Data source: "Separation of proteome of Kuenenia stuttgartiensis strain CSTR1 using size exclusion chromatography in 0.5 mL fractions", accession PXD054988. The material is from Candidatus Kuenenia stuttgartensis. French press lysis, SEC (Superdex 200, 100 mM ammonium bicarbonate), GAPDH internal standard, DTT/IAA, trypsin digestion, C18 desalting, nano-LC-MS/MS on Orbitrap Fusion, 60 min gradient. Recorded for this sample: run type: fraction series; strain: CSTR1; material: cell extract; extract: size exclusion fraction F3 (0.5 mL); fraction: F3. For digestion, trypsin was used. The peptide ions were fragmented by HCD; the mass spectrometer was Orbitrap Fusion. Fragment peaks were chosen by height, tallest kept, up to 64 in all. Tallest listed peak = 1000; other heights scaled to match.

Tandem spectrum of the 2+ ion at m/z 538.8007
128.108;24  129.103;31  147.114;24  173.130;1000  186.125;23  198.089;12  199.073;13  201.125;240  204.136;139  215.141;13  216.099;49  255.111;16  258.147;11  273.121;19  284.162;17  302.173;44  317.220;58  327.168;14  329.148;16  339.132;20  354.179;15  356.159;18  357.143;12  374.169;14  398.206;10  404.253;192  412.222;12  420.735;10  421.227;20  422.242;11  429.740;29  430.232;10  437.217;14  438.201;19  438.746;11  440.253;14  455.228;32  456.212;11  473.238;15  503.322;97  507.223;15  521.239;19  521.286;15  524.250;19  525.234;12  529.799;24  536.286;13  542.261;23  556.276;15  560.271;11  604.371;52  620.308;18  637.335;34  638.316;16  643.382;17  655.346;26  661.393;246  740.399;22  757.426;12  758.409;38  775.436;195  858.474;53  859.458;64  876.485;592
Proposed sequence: SITNGTVSIGK
Probability: 99%
PTMs: none | Theoretical neutral mass: 1075.5873 Da | Error: -0.5 ppm | Bonds covered: 9 of 10 | Species: Kuenenia stuttgartiensis | Observed mass: 1075.587 Da
Fragment matches: a2 at 173.130, y9 at 876.485, y7 at 661.393, b2 at 201.125, y8 at 775.436, y4 at 404.253, y2 at 204.136, y5 at 503.322, y9-NH3 at 859.458, y3 at 317.220, y9-H2O at 858.474, y6 at 604.371, int TN at 216.099, b3 at 302.173, y8-NH3 at 758.409, b5-H2O at 455.228, y1-H2O at 129.103, y9-H2O^2 at 429.740, b7-H2O at 655.346, precursor-H2O^2 at 529.799, y1 at 147.114, y2-H2O at 186.125, int TNG at 273.121, b3-H2O at 284.162, y7-H2O at 643.382, int TNG-H2O at 255.111, b5 at 473.238, b6-H2O at 556.276, int TNGT at 374.169, int IT at 215.141, y8-H2O at 757.426, int TN-H2O at 198.089, y9^2 at 438.746, b5-NH3 at 456.212, int GTV at 258.147, b4-H2O at 398.206, y9-NH3^2 at 430.232